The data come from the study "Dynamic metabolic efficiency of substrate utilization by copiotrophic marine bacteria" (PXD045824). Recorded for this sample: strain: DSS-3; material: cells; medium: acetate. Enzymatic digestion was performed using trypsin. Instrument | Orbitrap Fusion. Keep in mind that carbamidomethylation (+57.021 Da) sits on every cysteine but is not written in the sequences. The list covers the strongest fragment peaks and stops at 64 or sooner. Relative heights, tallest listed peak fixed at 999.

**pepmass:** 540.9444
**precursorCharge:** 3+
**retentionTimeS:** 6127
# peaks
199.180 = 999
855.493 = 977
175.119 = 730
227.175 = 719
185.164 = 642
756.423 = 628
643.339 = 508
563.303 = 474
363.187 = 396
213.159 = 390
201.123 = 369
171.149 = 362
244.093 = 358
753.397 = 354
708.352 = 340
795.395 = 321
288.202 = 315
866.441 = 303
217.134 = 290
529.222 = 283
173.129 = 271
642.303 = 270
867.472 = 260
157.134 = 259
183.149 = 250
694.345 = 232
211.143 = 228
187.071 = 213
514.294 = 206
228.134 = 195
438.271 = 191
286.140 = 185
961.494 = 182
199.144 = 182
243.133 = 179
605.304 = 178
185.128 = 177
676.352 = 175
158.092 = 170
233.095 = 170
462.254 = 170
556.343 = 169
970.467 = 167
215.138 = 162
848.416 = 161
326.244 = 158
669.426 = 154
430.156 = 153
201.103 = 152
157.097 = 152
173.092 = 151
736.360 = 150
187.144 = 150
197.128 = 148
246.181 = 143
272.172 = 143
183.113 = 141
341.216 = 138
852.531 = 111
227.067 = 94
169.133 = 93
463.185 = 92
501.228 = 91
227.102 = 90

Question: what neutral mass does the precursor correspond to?
In daltons, 1619.811, from (m/z − 1.00728) × 3.

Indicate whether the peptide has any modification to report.
None.

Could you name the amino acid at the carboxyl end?
K, that is, lysine.

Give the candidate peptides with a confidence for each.
* DQEGVILATMTVTDK - confident

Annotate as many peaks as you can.
ion	m/z
y3	363.187
y4	462.254
y5	563.303
y6	694.345
y7	795.395
y14^2	753.397
b2	244.093
b4	430.156
b5	529.222
b6	642.303
y3-H2O^2	173.092
y8-H2O	848.416
y9-H2O	961.494
b2-NH3	227.067
a5	501.228
int EGV	286.140
Apparently also in the isolation window: LIVLEELPR [z=2] - y1 175.119, b2 227.175, y2 272.172, b3 326.244, y4 514.294, y5 643.339, y6 756.423, y7 855.493